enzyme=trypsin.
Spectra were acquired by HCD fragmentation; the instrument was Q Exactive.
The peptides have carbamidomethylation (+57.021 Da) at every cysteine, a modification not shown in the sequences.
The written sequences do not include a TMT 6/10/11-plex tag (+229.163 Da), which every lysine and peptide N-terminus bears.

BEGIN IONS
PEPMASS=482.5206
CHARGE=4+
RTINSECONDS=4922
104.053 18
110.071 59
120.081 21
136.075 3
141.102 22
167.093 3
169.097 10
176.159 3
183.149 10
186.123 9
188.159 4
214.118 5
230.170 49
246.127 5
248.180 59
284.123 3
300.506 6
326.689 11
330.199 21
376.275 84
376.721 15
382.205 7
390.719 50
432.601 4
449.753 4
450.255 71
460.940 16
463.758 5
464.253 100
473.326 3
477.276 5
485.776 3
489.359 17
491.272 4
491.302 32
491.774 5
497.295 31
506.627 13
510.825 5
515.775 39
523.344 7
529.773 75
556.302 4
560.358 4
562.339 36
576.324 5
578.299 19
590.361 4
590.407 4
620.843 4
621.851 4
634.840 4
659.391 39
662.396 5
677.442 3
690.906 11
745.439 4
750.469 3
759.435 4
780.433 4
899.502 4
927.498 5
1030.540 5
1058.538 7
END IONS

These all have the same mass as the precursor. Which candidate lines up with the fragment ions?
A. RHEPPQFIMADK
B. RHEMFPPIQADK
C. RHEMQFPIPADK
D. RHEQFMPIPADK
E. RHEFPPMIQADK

Final answer: D, RHEQFMPIPADK. b and y ions matched in the spectrum: 5 for A, 4 for B, 10 for C, 14 for D and 4 for E.

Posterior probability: 0.99
Ions assigned: 104.053 immonium M; 110.071 immonium H; 120.081 immonium F; 141.102 PA-CO internal; 169.097 PA internal; 230.170 whole tag; 284.123 PAD internal; 326.689 b3^2; 330.199 y4^2; 376.275 y1; 382.205 b4-NH3^2; 390.719 b4^2; 464.253 b5^2; 491.302 y2; 529.773 b6^2; 562.339 y3; 578.299 b7^2; 634.840 b8^2; 659.391 y4; 780.433 b4; 899.502 a5; 927.498 b5; 1030.540 a6; 1058.538 b6